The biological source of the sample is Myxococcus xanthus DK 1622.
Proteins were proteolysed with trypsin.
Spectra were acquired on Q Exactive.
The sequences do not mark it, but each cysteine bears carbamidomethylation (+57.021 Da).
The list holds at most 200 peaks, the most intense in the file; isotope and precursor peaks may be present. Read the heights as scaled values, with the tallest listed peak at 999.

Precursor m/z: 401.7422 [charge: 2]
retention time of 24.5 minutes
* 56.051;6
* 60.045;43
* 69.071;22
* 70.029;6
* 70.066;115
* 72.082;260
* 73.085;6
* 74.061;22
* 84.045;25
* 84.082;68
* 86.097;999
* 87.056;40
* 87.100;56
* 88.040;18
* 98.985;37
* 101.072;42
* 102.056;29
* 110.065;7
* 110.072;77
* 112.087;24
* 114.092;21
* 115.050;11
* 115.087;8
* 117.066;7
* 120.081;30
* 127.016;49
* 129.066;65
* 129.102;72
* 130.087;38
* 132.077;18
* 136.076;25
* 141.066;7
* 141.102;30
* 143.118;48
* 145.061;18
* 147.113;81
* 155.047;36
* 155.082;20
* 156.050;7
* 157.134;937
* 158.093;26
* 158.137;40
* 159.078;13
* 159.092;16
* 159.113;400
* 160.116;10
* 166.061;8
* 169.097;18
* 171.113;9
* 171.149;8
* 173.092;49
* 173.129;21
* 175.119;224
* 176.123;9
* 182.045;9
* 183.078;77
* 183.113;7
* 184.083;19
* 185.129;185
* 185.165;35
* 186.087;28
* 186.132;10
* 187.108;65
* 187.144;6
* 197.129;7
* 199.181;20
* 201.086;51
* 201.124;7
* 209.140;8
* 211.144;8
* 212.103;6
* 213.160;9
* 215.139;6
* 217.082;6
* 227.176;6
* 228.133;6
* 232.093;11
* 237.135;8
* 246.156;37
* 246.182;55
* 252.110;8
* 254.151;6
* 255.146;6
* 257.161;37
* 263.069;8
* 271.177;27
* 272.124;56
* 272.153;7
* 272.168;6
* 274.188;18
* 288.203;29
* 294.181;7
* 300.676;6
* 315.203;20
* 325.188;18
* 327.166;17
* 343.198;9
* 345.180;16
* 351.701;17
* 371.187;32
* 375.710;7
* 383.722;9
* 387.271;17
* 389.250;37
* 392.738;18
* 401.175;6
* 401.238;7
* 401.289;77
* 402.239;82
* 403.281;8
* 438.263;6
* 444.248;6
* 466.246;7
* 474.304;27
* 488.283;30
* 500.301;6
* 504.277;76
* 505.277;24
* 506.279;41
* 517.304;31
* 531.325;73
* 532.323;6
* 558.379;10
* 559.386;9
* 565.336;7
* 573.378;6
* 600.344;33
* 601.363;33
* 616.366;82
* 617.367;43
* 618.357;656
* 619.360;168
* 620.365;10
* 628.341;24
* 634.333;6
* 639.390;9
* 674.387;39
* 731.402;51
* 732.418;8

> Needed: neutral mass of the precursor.
801.470 Da, which is the difference m/z − 1.00728 multiplied by 2.

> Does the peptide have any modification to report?
No, none to report.

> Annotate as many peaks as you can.
y1 = 175.119 | y2 = 274.188 | y3 = 387.271 | y4 = 474.304 | y5 = 531.325 | y6 = 618.357 | b2 = 185.129 | y1-NH3 = 158.093 | y2-NH3 = 257.161 | y6-H2O = 600.344 | y6-H2O++ = 300.676 | b3-H2O = 254.151 | a2 = 157.134 | p-H2O++ = 392.738 | int. SG-CO = 117.066 | int. SG = 145.061 | int. IS-CO = 173.129 | int. IS-H2O = 183.113 | int. LV-CO = 185.165 | int. IS = 201.124 | int. LV = 213.160 | int. SGS = 232.093 | immonium S = 60.045 | immonium V = 72.082 | immonium L/I = 86.097 | immonium R-NH3 = 112.087 | immonium V iso1 = 73.085 | immonium L/I iso1 = 87.100 | a2 iso1 = 158.137 | y1 iso1 = 176.123 | b2 iso1 = 186.132 | y6 iso1 = 619.360 | y6 iso2 = 620.365

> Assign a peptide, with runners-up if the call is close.
AISGSLVR (confidence 99%)

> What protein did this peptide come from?
SsnA protein (ssnA, Q1CYT7), residues 128 to 135.